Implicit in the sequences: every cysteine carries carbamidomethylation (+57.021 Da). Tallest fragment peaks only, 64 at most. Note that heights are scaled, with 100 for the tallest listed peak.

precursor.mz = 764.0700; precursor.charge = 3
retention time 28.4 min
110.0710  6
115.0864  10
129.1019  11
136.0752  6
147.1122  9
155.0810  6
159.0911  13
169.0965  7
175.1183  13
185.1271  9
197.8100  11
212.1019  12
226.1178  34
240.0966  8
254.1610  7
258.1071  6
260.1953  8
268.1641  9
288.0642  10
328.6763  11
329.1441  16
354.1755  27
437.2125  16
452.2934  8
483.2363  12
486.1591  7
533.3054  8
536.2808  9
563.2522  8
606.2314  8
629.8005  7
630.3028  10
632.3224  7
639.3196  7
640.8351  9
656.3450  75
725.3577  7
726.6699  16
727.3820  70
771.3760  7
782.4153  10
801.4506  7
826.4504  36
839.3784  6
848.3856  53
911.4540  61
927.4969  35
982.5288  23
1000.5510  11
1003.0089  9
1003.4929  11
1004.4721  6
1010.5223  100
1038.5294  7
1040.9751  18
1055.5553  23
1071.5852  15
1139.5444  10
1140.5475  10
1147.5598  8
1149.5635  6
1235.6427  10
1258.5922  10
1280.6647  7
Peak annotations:
175.1183: y1
656.3450: y5
328.6763: y5 2+
727.3820: y6
826.4504: y7
927.4969: y8
1055.5553: y9
1280.6647: y11
640.8351: y11 2+
1003.0089: y17 2+
782.4153: b7
911.4540: b8
1010.5223: b9
1235.6427: b11
639.3196: y5-NH3
1038.5294: y9-NH3
632.3224: y11-NH3 2+
155.0810: b2-H2O
268.1641: b3-H2O
982.5288: a9
169.0965: int. AP
226.1178: int. PQ
254.1610: int. PR
354.1755: int. PQQ
725.3577: int. PRQDEV
Suggested sequence: ATIPRQDEVPQQTVAPQQQR
Confidence in the match: strong
Mods: none
Elemental formula: C96H160N32O33
Precursor error: +2.4 ppm
Bonds covered: 10 of 19
Observed mass: 2289.188 Da
Order taken from the database: A1-I3, P4-D7, P10-Q11, P16-Q19

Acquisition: The origin of the sample is Homo sapiens. The sample: strain: HEK293; material: cells; extract: total proteome; method: SILAC labelling; fraction: 09. How were the ions fragmented? By HCD.